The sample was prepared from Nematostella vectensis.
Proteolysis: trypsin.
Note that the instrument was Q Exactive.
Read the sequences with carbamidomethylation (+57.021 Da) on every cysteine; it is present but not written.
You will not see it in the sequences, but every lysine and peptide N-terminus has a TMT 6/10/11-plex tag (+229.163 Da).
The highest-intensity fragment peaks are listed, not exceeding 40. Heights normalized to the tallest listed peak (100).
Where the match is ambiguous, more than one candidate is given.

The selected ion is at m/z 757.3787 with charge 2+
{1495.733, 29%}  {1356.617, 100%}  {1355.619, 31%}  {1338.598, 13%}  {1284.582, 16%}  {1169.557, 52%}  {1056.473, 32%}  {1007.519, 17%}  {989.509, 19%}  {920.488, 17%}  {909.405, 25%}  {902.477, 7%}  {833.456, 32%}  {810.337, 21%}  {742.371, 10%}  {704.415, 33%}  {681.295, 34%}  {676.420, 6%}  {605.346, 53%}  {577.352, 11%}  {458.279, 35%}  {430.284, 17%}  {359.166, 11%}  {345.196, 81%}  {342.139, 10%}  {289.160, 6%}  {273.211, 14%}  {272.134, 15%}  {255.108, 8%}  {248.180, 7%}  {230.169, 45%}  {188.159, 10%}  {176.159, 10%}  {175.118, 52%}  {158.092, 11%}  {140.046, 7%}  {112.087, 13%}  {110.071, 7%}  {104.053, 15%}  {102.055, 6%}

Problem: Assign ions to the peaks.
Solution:
* 175.118 = y(1)+
* 289.160 = y(2)+
* 681.295 = y(6)+
* 810.337 = y(7)+
* 909.405 = y(8)+
* 1056.473 = y(9)+
* 1169.557 = y(10)+
* 345.196 = b(1)+
* 458.279 = b(2)+
* 605.346 = b(3)+
* 704.415 = b(4)+
* 833.456 = b(5)+
* 920.488 = b(6)+
* 1007.519 = b(7)+
* 158.092 = y(1)-NH3+
* 272.134 = y(2)-NH3+
* 359.166 = y(3)-NH3+
* 902.477 = b(6)-H2O+
* 989.509 = b(7)-H2O+
* 430.284 = a(2)+
* 577.352 = a(3)+
* 676.420 = a(4)+
* 102.055 = immonium E
* 104.053 = immonium M
* 112.087 = immonium R-NH3
* 230.169 = whole tag

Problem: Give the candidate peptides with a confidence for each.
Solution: DLFVESSMSNR [0.99]